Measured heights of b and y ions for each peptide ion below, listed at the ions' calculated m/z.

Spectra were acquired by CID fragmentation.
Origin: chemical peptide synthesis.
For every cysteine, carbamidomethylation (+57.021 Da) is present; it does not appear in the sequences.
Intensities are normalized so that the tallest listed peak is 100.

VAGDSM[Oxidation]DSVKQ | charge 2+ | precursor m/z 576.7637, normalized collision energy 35
{171.113, 7} = b2
{228.134, 2} = b3
{275.171, 35} = y2
{343.161, 12} = b4
{374.240, 9} = y3
{430.193, 3} = b5
{461.272, 14} = y4
{463.200, 3} = y8 2+
{491.711, 23} = y9 2+
{503.729, 8} = b10 2+
{527.229, 32} = y10 2+
{692.256, 10} = b7
{723.334, 8} = y6
{779.288, 7} = b8
{810.366, 27} = y7
{878.356, 60} = b9
{925.393, 7} = y8
{982.415, 100} = y9
{1006.451, 38} = b10
{1053.452, 10} = y10

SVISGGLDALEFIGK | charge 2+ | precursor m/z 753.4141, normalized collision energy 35
{300.192, 7} = b3
{317.218, 9} = y3
{387.224, 6} = b4
{444.245, 2} = b5
{464.287, 34} = y4
{501.267, 4} = b6
{593.329, 27} = y5
{603.822, 5} = y12 2+
{614.351, 11} = b7
{660.364, 100} = y13 2+
{706.413, 15} = y6
{729.378, 9} = b8
{777.451, 14} = y7
{800.415, 7} = b9
{892.477, 43} = y8
{913.499, 13} = b10
{1005.562, 12} = y9
{1042.542, 20} = b11
{1062.583, 27} = y10
{1119.604, 43} = y11
{1189.610, 10} = b12
{1206.636, 63} = y12
{1302.694, 35} = b13
{1319.721, 11} = y13
{1359.715, 3} = b14

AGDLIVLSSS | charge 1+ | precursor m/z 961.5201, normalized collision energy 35
{357.177, 3} = b4
{470.261, 13} = b5
{492.266, 7} = y5
{569.329, 48} = b6
{605.350, 3} = y6
{682.413, 100} = b7
{769.445, 82} = b8
{833.461, 1} = y8
{856.477, 77} = b9
{890.483, 4} = y9

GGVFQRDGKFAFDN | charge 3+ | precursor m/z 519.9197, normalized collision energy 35
{214.119, 5} = b3
{248.088, 3} = y2
{323.177, 2} = b6 2+
{361.187, 3} = b4
{380.690, 2} = b7 2+
{395.156, 2} = y3
{473.249, 2} = b9 2+
{489.246, 2} = b5
{535.257, 3} = y9 2+
{582.301, 8} = b11 2+
{599.286, 6} = y10 2+
{655.836, 19} = b12 2+
{672.820, 30} = y11 2+
{713.349, 100} = b13 2+
{722.354, 2} = y12 2+

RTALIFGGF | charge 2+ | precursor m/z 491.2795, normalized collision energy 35
{166.086, 50} = y1
{223.108, 21} = y2
{280.129, 24} = y3
{329.193, 1} = b3
{351.719, 2} = b6 2+
{380.229, 3} = b7 2+
{408.740, 41} = b8 2+
{427.198, 93} = y4
{442.277, 14} = b4
{540.282, 7} = y5
{555.361, 100} = b5
{653.366, 9} = y6
{702.430, 66} = b6
{759.451, 31} = b7
{816.473, 61} = b8